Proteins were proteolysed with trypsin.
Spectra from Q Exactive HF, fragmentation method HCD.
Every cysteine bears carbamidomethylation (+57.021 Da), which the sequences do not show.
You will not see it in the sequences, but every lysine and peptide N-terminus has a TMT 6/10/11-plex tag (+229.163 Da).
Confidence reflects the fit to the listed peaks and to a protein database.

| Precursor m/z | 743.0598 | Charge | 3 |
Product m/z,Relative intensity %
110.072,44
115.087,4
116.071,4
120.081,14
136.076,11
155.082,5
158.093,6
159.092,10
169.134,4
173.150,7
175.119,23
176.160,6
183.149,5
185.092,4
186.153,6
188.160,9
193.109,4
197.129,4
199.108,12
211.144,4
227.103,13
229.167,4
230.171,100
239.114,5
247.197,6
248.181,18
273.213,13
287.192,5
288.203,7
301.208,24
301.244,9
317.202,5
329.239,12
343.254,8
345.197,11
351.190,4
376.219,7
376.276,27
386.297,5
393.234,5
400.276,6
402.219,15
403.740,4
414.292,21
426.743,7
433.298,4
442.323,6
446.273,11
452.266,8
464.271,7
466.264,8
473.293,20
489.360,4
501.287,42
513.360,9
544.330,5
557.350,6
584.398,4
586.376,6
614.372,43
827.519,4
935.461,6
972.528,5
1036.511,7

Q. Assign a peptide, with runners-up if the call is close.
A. DGVLHTPELTSCLEGITR
Confidence in the match: 99%

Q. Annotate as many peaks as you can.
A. {"175.119": "y1", "446.273": "y4", "935.461": "y8", "1036.511": "y9", "345.197": "b1", "402.219": "b2", "501.287": "b3", "614.372": "b4", "376.219": "b5²⁺", "426.743": "b6²⁺", "158.093": "y1-NH3", "466.264": "b7-H2O²⁺", "317.202": "a1", "473.293": "a3", "586.376": "a4", "110.072": "H immonium", "230.171": "whole tag"}

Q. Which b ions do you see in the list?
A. b1, b2, b3, b4, b5 and b6.